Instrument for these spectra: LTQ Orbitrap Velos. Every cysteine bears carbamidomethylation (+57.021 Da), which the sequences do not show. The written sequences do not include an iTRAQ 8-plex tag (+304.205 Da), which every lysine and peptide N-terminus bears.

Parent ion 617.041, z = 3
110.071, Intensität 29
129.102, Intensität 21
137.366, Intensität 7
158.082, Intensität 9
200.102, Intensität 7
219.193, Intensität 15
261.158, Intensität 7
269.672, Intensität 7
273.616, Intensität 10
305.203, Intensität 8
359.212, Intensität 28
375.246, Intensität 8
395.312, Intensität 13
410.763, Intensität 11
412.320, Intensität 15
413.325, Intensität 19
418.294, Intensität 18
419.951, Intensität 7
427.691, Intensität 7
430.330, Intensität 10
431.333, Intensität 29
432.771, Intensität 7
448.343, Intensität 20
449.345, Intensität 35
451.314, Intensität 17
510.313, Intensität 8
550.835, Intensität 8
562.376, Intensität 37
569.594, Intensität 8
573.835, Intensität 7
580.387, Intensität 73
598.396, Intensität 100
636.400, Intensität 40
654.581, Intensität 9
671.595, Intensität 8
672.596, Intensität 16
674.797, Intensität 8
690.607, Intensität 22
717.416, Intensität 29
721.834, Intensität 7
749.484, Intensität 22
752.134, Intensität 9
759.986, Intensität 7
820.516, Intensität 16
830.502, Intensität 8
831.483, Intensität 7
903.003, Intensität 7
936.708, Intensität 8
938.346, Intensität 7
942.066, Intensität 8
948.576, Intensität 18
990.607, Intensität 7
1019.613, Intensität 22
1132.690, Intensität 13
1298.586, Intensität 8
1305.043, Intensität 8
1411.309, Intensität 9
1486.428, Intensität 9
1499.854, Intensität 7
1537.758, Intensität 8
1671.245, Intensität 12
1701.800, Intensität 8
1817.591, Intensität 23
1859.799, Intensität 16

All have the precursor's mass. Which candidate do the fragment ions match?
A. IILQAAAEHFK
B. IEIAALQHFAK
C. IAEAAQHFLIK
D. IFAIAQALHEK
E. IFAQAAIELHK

Choice D (IFAIAQALHEK). b and y ions matched to peaks: 3 for A, 2 for B, 2 for C, 11 for D and 5 for E.

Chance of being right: 99%
Peak identities:
110.07: imm H
359.21: y3(2+)
418.29: b1
451.31: y1
636.40: b3
717.42: y3
749.48: b4
820.52: b5
830.50: y4
948.58: b6
1019.61: b7
1132.69: b8